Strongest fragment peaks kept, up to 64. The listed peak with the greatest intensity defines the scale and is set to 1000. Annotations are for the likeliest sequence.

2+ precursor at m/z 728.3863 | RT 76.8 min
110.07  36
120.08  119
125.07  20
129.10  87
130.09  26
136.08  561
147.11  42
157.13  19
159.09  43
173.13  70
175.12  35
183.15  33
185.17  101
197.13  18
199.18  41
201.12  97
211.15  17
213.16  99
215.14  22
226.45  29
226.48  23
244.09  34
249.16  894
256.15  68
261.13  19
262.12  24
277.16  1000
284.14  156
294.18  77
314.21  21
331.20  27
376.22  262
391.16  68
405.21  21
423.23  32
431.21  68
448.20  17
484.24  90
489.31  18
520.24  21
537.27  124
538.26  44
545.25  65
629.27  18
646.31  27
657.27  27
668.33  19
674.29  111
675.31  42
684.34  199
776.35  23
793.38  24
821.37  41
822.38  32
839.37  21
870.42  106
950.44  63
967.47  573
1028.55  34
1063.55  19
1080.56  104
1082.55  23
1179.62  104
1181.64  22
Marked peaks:
- y1 +K, 147.11
- y2 +F, 294.18
- y3 +E, 423.23
- y4 +N, 537.27
- y5 +F, 684.34
- y6 +W, 870.42
- y7 +P, 967.47
- y7²⁺, 484.24
- y8 +L, 1080.56
- y9 +V, 1179.62
- b2 +YI, 277.16
- b3 +V, 376.22
- b4 +L, 489.31
- y1-H2O, 129.10
- y1-NH3, 130.09
- y3-H2O, 405.21
- y4-NH3, 520.24
- y7-NH3, 950.44
- a2, 249.16
- internal-LP-CO, 183.15
- internal-IV-CO, 185.17
- internal-LP, 211.15
- internal-IV, 213.16
- internal-NE, 244.09
- internal-PW-CO, 256.15
- internal-FN, 262.12
- internal-PW, 284.14
- internal-FNE, 391.16
- internal-PWF, 431.21
- internal-WFN, 448.20
- internal-PWFN, 545.25
- internal-PWFNE, 674.29
- internal-PWFNEF, 821.37
- Imm-F, 120.08
- Imm-Y, 136.08
- Imm-W, 159.09
What it could be:
  YIVLPWFNEFK, probability 50%
  YIVIPWFNEFK, probability 50%

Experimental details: Proteins were digested with trypsin. These are HCD spectra.